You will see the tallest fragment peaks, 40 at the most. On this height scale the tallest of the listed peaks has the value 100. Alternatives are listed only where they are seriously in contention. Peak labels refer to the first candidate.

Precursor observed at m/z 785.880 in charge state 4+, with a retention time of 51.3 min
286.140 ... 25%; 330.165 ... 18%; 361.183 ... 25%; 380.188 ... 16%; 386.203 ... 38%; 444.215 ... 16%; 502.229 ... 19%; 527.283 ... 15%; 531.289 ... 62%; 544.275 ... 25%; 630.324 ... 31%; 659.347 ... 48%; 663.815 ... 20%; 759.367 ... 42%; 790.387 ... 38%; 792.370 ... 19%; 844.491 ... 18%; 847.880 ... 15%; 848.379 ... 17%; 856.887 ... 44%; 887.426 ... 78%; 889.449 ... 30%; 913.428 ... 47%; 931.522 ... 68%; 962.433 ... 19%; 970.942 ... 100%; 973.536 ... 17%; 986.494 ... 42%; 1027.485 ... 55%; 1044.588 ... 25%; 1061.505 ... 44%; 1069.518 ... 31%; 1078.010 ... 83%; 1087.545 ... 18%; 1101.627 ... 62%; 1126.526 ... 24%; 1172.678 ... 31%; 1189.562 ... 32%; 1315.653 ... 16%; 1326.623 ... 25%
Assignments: y3 361.183 | y5 531.289 | y6 659.347 | y7 790.387 | y8 889.449 | y10 1061.505 | y11 1189.562 | y12 1326.623 | y12^2+ 663.815 | y14^2+ 792.370 | y15^2+ 856.887 | y16^2+ 913.428 | y17^2+ 970.942 | y18^2+ 1027.485 | y19^2+ 1078.010 | b3 386.203 | b5 630.324 | b6 759.367 | b6^2+ 380.188 | b7 887.426 | b7^2+ 444.215 | b8 986.494 | b9 1087.545 | b9^2+ 544.275 | b11 1315.653 | b19^2+ 1126.526 | y15-H2O^2+ 847.880 | y15-NH3^2+ 848.379 | y17-NH3^2+ 962.433 | internal-TLD 330.165 | internal-QEPF 502.229
Candidate peptides: {"KQEPFEQVTLDIEEQHQGDVMQGLGER": "high, 99%"}
Mods: none | Calculated monoisotopic mass: 3139.4880 Da | Explained intensity: 79% | Bond coverage: 18 of 26 | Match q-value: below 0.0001 | Precursor neutral mass: 3139.491 Da

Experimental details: The sample comes from Photorhabdus laumondii. Digestion of the proteins employed trypsin. Measurements were performed with Q Exactive as the instrument.